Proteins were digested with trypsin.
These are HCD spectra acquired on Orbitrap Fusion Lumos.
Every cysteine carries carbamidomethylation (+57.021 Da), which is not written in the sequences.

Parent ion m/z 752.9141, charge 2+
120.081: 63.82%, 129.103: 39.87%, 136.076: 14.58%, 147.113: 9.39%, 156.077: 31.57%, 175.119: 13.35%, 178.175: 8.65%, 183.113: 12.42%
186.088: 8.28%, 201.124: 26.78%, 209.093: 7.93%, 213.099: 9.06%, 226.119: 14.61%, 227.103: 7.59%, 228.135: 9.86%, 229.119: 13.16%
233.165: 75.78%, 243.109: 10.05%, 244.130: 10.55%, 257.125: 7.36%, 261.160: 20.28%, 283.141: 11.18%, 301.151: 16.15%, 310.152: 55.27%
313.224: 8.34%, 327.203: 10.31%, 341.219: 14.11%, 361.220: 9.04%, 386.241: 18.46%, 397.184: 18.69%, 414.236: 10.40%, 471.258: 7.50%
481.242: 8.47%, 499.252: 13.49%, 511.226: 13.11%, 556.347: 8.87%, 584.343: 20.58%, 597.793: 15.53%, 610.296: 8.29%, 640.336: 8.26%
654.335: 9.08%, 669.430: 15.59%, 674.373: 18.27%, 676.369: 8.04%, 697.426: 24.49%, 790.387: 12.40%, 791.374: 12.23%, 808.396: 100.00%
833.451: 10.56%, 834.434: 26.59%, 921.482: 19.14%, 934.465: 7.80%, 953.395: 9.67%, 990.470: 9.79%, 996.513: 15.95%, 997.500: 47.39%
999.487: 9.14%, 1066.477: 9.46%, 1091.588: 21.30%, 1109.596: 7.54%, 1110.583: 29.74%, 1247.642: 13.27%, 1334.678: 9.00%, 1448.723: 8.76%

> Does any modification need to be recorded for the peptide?
No, none to report.

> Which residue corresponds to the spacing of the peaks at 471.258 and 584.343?
Observed difference: 113.085. Matching residue: leucine or isoleucine (L/I). Residue mass: 113.084.

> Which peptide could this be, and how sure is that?
#1 DKGIGLIPTVNSPGH: confident

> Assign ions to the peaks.
| m/z | ion |
|---|---|
| 156.077 | y1 |
| 213.099 | y2 |
| 310.152 | y3 |
| 397.184 | y4 |
| 511.226 | y5 |
| 610.296 | y6 |
| 808.396 | y8 |
| 921.482 | y9 |
| 1091.588 | y11 |
| 244.130 | b2 |
| 301.151 | b3 |
| 414.236 | b4 |
| 471.258 | b5 |
| 584.343 | b6 |
| 697.426 | b7 |
| 790.387 | y8-H2O |
| 791.374 | y8-NH3 |
| 226.119 | b2-H2O |
| 227.103 | b2-NH3 |
| 283.141 | b3-H2O |
| 386.241 | a4 |
| 556.347 | a6 |
| 669.430 | a7 |
| 228.135 | int. GIG |
| 341.219 | int. GIGL |
| 499.252 | int. PTVNS |

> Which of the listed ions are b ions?
b2, b3, b4, b5, b6 and b7.

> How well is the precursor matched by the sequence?
The deviation from the calculated m/z of 752.9095 is +6.0 ppm.

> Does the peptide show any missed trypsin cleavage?
The number of missed sites is 1: after K2.